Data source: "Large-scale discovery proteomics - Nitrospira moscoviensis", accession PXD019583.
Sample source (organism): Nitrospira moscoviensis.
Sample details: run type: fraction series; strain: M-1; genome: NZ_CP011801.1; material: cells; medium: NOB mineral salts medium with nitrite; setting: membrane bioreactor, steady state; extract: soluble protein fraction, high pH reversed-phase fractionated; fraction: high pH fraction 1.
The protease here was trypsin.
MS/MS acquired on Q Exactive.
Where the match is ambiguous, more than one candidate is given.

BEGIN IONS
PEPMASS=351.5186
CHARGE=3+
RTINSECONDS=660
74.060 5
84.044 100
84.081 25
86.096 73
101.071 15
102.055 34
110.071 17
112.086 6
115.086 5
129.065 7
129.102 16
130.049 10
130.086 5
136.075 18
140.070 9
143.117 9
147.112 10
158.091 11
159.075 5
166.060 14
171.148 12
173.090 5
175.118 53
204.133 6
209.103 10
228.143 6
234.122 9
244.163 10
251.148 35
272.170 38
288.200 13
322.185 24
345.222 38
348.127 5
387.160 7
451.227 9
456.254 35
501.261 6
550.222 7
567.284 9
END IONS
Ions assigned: 175.118 is y1 +R, 288.200 is y2 +L, 345.222 is y3 +G, 251.148 is b2 +IH, 322.185 is b3 +A, 451.227 is b4 +E, 158.091 is y1-17, 456.254 is y4-17, 209.103 is internal HA, 84.044 is E-18 immonium, 86.096 is L/I immonium, 101.071 is Q immonium, 102.055 is E immonium, 110.071 is H immonium, 112.086 is R-17 immonium
Peptide candidates:
#1 IHAEEQGLR (prob. 99%)
Mods: none
Explained intensity: 65%
Source protein: Nitrogen assimilation regulatory protein NtrX (ntrX, A0A0K2G9K9)
Residues: 328-336
Residues the ladder does not order: I1-H2, E5-Q6